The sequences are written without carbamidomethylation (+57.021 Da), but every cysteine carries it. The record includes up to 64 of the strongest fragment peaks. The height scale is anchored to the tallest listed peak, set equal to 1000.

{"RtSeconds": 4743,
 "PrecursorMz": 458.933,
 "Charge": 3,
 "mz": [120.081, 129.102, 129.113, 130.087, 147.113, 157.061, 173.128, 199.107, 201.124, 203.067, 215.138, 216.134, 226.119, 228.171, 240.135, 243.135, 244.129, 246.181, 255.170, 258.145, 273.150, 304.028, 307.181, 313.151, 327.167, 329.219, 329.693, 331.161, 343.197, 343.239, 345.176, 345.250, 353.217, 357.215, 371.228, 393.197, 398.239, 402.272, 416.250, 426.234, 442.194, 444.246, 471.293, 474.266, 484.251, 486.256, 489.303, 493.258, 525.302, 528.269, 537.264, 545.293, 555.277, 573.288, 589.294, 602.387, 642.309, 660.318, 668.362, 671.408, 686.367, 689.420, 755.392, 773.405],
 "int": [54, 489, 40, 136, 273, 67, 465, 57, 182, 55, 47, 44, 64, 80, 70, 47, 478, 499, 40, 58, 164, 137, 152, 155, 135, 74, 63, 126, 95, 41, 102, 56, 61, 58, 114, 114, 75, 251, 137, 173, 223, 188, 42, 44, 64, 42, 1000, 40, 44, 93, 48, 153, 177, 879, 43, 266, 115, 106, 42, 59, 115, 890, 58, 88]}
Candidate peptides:
#1 SDKELISLSGVVK - 98%
Modifications: none; Molecular formula: C60H107N15O21; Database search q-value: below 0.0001; Protein match: DUF1104 domain-containing protein (HCBAA847_1131, A0AAI8QH49); Protein positions: 31-43; Neutral mass: 1373.777 Da; Residues the ladder does not order: S1-D2, E4-L5
Ions assigned:
129.102: y1-H2O
130.087: y1-NH3
147.113: y1
173.128: y3²⁺
201.124: int(IS)
203.067: b2
215.138: int(EL-CO)
216.134: int(DK-CO)
228.171: y2-H2O
240.135: int(KE-H2O)
243.135: int(EL)
244.129: int(DK)
246.181: y2
258.145: int(KE)
313.151: b3-H2O
331.161: b3
343.197: int(SGVV)
345.176: int(SLSG)
345.250: y3
353.217: int(KEL-H2O)
357.215: int(LSGV)
371.228: int(KEL)
402.272: y4
442.194: b4-H2O
471.293: y5-H2O
486.256: int(DKEL)
489.303: y5
545.293: a5
555.277: b5-H2O
573.288: b5
602.387: y6
668.362: b6-H2O
671.408: y7-H2O
686.367: b6
689.420: y7
755.392: b7-H2O
773.405: b7

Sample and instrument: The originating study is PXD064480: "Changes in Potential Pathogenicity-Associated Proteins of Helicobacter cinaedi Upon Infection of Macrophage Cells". The biological material was derived from Helicobacter cinaedi CCUG 18818 = ATCC BAA-847. Sample details: strain: ATCC BAA-847. The sample was digested using trypsin. Note that the instrument was Q Exactive HF.